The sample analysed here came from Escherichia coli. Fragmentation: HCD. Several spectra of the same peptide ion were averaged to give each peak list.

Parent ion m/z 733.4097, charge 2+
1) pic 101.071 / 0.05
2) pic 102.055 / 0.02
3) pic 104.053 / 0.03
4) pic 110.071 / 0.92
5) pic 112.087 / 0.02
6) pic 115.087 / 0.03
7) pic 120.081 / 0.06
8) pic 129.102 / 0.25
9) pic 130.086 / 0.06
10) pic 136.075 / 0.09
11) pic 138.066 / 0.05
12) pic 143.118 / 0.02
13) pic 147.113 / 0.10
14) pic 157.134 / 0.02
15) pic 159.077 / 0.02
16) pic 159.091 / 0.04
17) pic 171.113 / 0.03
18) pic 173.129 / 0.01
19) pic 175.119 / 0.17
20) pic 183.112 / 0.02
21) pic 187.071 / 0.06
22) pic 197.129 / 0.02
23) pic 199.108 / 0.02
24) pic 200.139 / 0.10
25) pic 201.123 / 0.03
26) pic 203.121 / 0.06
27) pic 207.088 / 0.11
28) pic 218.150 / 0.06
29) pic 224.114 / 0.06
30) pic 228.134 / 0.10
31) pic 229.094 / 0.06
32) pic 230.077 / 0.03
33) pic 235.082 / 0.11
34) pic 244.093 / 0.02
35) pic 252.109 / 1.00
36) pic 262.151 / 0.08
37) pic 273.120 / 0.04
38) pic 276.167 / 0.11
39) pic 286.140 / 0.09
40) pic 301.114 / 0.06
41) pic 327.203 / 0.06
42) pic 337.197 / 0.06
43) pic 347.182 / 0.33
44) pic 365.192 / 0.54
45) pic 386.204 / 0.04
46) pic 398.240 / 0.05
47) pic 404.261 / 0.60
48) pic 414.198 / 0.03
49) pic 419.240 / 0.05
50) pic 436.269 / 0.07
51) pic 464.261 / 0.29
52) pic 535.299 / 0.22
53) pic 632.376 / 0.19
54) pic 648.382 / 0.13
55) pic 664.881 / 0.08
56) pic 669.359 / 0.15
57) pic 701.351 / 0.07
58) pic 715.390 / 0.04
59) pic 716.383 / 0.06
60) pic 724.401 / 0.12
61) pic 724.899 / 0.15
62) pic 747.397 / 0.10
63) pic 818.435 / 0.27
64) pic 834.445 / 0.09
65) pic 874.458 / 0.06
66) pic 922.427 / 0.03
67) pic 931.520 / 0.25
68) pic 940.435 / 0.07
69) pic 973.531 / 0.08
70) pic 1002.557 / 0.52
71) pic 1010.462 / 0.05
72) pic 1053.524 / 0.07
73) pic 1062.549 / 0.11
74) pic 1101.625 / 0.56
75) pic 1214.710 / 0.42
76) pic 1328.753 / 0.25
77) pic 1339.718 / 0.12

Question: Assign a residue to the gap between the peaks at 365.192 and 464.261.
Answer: Difference 99.069, in line with valine (V) (residue mass 99.068).

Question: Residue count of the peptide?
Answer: It has 13 residues.

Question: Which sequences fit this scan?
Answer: HNIVAIADIDTRK
Confidence: 99%

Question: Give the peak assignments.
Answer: 110.071 = H immonium, 112.087 = R-NH3 immonium, 129.102 = y1-H2O, 130.086 = y1-NH3, 143.118 = internal VA-CO, 147.113 = y1, 159.077 = internal AD-CO, 171.113 = internal VA, 187.071 = internal AD, 200.139 = internal NI-CO, 224.114 = a2, 228.134 = internal NI, 235.082 = b2-NH3, 252.109 = b2, 327.203 = internal NIV, 337.197 = a3, 347.182 = b3-H2O, 365.192 = b3, 398.240 = internal NIVA, 404.261 = y3, 436.269 = a4, 464.261 = b4, 535.299 = b5, 632.376 = y5, 648.382 = b6, 664.881 = y12++, 724.401 = p-H2O++, 724.899 = p-NH3++, 747.397 = y6, 818.435 = y7, 834.445 = b8, 931.520 = y8, 1002.557 = y9, 1062.549 = b10, 1101.625 = y10, 1214.710 = y11, 1328.753 = y12